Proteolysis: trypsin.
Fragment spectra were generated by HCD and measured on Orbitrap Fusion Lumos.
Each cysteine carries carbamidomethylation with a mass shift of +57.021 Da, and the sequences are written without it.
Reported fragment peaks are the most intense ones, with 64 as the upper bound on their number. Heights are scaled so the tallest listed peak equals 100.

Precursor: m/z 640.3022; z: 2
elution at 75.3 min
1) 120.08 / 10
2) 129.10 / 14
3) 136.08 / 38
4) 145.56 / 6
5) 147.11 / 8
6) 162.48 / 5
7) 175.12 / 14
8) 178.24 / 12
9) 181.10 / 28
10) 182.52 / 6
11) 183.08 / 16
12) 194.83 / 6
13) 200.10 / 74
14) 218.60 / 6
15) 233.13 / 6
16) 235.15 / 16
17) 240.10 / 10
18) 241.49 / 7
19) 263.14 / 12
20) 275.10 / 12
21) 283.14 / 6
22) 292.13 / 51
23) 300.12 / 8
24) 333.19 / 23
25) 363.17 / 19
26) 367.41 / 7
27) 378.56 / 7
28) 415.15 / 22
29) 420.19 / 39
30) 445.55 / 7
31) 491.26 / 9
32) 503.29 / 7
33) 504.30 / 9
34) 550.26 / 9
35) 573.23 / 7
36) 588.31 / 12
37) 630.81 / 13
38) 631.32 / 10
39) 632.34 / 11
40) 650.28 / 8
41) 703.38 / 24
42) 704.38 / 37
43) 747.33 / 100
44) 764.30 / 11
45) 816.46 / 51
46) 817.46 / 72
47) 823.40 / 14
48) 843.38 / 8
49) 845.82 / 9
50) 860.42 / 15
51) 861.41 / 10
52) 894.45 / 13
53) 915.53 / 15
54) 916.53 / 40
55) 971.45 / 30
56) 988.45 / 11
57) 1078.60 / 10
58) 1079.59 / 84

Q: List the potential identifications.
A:
  YQQIPSDDWK [99%]

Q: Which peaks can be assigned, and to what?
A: 129.10 (y1-H2O); 136.08 (immonium Y); 147.11 (y1); 275.10 (b2-NH3); 292.13 (b2); 333.19 (y2); 415.15 (PSDD internal); 420.19 (b3); 550.26 (y9-NH3++); 650.28 (y5); 747.33 (y6); 860.42 (y7); 971.45 (y8-NH3)

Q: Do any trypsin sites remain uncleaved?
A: Zero missed sites.